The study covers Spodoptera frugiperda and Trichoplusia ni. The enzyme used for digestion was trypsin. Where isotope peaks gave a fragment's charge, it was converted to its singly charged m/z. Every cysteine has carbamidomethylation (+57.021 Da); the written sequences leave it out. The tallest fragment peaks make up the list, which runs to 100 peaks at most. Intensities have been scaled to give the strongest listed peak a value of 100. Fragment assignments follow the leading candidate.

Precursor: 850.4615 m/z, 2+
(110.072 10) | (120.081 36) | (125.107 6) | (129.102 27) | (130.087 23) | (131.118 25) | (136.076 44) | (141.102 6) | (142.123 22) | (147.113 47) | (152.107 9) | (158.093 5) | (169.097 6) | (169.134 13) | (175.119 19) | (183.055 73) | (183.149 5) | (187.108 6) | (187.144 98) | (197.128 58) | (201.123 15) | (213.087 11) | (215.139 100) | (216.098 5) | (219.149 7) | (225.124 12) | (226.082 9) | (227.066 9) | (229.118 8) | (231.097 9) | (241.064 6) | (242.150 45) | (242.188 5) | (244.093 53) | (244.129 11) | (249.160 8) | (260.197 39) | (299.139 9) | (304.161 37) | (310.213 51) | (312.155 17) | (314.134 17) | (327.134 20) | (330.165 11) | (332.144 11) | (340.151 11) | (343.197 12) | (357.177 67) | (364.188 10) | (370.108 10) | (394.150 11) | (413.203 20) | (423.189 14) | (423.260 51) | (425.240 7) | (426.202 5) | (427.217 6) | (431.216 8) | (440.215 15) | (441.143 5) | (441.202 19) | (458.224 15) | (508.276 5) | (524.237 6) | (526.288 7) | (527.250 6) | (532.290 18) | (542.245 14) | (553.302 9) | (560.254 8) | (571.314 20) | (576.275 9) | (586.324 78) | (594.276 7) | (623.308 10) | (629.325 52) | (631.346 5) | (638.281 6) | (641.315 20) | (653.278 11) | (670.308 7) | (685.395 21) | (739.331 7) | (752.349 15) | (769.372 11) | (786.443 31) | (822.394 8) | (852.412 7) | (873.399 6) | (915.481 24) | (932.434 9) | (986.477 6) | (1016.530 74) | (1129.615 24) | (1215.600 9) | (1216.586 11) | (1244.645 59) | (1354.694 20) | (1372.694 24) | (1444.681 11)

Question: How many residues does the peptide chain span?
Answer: It has 14 residues.

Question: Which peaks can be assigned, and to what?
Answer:
147.113	y1 +K
260.197	y2 +L
423.260	y3 +Y
586.324	y4 +Y
685.395	y5 +V
786.443	y6 +T
915.481	y7 +E
1016.530	y8 +T
1129.615	y9 +I
1244.645	y10 +D
1372.694	y11 +Q
215.139	b2 +LT
571.314	b5 +IQD
129.102	y1-H2O
130.087	y1-NH3
242.188	y2-H2O
1354.694	y11-H2O
197.128	b2-H2O
310.213	b3-H2O
553.302	b5-H2O
187.144	a2
201.123	internal-TV
213.087	internal-TE-H2O
216.098	internal-QD-CO
229.118	internal-DI
231.097	internal-TE
242.150	internal-IQ
244.093	internal-QD
299.139	internal-YY-CO
312.155	internal-DIT-H2O
314.134	internal-TET-H2O
327.134	internal-YY
330.165	internal-DIT
332.144	internal-TET
343.197	internal-TIQ
357.177	internal-IQD
364.188	internal-TVY
426.202	internal-VYY
431.216	internal-TETV
440.215	internal-YYL
458.224	internal-TIQD
527.250	internal-TVYY
136.076	Y immonium

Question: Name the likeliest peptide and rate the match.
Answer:
#1 LTIQDITETVYYLK | 0.99

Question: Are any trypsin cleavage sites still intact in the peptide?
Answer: Missed cleavages: none.

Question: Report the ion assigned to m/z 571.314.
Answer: The annotation at m/z 571.314 is b5, which stands for the first 5 residues (LTIQD), charge 1+.